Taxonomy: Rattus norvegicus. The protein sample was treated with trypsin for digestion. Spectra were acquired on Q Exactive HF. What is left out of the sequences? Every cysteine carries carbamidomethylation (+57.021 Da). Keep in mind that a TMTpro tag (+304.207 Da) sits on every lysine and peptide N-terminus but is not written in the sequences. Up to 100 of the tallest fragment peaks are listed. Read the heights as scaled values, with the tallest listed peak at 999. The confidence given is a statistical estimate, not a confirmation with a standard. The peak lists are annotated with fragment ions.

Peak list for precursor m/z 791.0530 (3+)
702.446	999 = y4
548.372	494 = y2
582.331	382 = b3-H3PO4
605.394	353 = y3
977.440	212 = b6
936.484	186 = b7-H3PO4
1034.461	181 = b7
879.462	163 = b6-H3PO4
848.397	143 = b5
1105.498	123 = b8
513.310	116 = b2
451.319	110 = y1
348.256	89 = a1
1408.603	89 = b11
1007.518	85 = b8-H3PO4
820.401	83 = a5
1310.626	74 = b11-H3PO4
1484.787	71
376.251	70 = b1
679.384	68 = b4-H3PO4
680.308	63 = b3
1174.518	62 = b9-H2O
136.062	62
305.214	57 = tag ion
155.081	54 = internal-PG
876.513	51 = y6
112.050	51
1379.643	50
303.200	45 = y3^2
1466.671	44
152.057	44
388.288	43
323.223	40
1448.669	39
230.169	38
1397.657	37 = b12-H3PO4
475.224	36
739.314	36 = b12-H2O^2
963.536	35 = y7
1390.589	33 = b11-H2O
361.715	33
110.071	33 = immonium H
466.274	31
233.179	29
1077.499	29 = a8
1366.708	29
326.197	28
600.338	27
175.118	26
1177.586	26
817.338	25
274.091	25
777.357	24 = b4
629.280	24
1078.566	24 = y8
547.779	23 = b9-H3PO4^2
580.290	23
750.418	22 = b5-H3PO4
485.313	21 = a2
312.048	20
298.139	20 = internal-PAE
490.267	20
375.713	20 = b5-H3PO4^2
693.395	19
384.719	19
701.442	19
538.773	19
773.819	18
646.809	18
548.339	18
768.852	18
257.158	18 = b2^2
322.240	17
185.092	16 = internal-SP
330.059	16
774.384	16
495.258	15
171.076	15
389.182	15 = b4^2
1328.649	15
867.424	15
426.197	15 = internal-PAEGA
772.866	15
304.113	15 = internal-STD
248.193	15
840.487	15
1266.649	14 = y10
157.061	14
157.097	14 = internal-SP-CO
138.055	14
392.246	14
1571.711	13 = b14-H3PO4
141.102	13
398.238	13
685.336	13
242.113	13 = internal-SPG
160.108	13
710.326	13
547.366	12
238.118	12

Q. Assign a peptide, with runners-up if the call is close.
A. AHS(ph)PAEGASTDSSSPGPK, 99%

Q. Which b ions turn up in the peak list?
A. b1, b2, b3, b4, b5, b6, b7, b8 and b11.

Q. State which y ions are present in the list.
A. y1, y2, y3, y4, y6, y7, y8 and y10.

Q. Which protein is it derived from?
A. Folliculin (Flcn, Q76JQ2), residues 60 to 77.